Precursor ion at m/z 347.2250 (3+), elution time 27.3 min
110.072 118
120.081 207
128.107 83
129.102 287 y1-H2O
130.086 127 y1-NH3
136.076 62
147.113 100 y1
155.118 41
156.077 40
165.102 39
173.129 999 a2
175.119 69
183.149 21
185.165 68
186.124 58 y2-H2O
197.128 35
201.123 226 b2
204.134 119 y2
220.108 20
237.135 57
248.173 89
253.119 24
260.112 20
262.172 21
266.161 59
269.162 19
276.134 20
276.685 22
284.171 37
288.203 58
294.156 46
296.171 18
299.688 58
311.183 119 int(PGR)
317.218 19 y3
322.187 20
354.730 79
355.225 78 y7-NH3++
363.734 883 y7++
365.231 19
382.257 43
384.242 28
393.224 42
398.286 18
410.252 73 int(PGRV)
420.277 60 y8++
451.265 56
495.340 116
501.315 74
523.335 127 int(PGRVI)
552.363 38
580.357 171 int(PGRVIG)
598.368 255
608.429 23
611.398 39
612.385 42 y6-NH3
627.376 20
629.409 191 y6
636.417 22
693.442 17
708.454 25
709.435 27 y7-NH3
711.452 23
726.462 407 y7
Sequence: TVIPGRVIGK
Match probability: 99%
Other possibilities: none found
Molecular formula: C47H86N14O12
Theoretical neutral mass: 1038.6550 Da
Intensity explained: 64%
Backbone bonds with an ion: 6 of 9
Protein match: Beta-Ala-His dipeptidase (CNDP1, Q96KN2)
Residues: 363-372
Taxon: Homo sapiens
Observed mass: 1038.653 Da
Residues whose order the peaks leave open: T1-V2, G5-V7

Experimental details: The sample originates from Homo sapiens. Protein digestion was performed with trypsin. MS/MS fragmentation: HCD.